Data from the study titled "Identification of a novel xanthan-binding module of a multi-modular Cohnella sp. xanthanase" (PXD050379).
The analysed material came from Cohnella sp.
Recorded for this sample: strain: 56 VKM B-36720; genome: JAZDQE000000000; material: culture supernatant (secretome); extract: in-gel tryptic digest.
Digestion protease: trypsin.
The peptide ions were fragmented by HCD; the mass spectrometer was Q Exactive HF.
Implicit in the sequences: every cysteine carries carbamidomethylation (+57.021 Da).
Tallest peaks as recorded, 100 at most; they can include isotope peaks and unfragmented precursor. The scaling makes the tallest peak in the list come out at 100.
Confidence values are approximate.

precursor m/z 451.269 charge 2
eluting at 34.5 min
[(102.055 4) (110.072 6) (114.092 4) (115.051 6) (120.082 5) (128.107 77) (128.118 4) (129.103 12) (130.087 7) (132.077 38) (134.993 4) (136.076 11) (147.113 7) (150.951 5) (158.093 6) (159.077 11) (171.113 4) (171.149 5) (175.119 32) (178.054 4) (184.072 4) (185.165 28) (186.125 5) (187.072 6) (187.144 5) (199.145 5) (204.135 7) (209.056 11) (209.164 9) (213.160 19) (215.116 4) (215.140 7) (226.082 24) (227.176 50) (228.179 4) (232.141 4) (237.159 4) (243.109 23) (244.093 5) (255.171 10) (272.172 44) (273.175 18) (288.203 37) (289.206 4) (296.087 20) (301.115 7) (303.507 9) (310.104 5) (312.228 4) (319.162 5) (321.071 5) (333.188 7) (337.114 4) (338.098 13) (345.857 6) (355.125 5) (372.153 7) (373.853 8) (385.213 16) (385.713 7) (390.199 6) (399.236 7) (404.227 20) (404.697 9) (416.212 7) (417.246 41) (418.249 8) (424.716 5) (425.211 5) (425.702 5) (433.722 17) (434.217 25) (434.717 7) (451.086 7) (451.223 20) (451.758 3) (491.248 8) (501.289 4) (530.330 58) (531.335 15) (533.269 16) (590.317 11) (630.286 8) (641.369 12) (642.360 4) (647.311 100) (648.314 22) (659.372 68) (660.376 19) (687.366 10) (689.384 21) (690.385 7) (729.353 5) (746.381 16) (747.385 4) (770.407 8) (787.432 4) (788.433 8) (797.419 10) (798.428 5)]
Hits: {"IVVVTADGK": "probable, 90%"}
Chemical formula: C40H72N10O13
Intensity explained: 11%
Cleavages seen: 7 of 8
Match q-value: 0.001
Order taken from the database: I1-V2
Fragment ions: y1 +K = 147.113 | y2 +G = 204.135 | y3 +D = 319.162 | y4 +A = 390.199 | y5 +T = 491.248 | y6 +V = 590.317 | y7 +V = 689.384 | b2 +IV = 213.160 | b3 +V = 312.228 | y1-H2O = 129.103 | y1-NH3 = 130.087 | y2-H2O = 186.125 | a2 = 185.165 | y7 13C = 690.385